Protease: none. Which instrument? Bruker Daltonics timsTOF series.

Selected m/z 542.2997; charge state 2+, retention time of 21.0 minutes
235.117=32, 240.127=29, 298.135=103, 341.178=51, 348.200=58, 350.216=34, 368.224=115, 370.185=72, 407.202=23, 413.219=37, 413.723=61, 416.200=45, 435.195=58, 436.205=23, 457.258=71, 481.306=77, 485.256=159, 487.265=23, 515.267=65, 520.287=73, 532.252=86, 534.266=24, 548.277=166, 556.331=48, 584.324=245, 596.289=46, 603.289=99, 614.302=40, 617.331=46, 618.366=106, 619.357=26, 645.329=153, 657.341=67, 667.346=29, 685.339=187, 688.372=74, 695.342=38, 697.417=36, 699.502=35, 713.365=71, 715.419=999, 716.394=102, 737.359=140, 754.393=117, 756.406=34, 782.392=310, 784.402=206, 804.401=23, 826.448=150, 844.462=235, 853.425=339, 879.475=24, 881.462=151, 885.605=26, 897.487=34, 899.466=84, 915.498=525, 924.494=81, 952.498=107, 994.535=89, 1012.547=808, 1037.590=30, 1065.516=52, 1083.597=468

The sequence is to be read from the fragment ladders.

With m/z 542.2997 and charge 2+, the precursor has a neutral mass of 1082.585 Da.

y ladder from the C-terminus, baseline water + proton = 19.018:
y? 368.224: +349.206 = a gap that this step does not resolve
y? 481.306: +113.082 = L/I
y? 618.366: +137.060 = H
y? 715.419: +97.053 = P
y? 844.462: +129.043 = E
y? 915.498: +71.036 = A
y? 1012.547: +97.049 = P
Mass difference, last y ion to MH+: 71.05 = A

The b series is read from the N-terminus and starts from a proton (1.007):
b? 240.127: +239.120 = a gap that this step does not resolve
b? 603.289: +363.162 = a gap that this step does not resolve
b? 853.425: +250.136 = possibly H + L/I (order not shown)
b? 952.498: +99.073 = V
From the end of the b ladder to the whole peptide (MH+, less water): 113.08 = L/I

Given the precursor mass, the b ion at 853.425 and the y ion at 368.224 break bonds that are 137.05 apart: H

Matched peptide: APAEPHIHVL. Calculated mass: 1082.587 Da. Note that the steps do not separate L from I.

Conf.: confident
Peak annotations: PH internal 235.117; b3+ 240.127; PAE internal 298.135; PHI internal 348.200; y3-H2O+ 350.216; y3+ 368.224; y7-H2O++ 413.723; AEPH internal 435.195; AEPH internal M+1 436.205; y4+ 481.306; PHIH internal 485.256; PAEPH internal 532.252; PHIHV internal 584.324; b6+ 603.289; y5+ 618.366; PAEPHI internal 645.329; y6+ 715.419; y7-H2O+ 826.448; y7+ 844.462; b8+ 853.425; y8-H2O+ 897.487; y8+ 915.498; a9+ 924.494; b9+ 952.498; y9-H2O+ 994.535; y9+ 1012.547; precursor+ 1083.597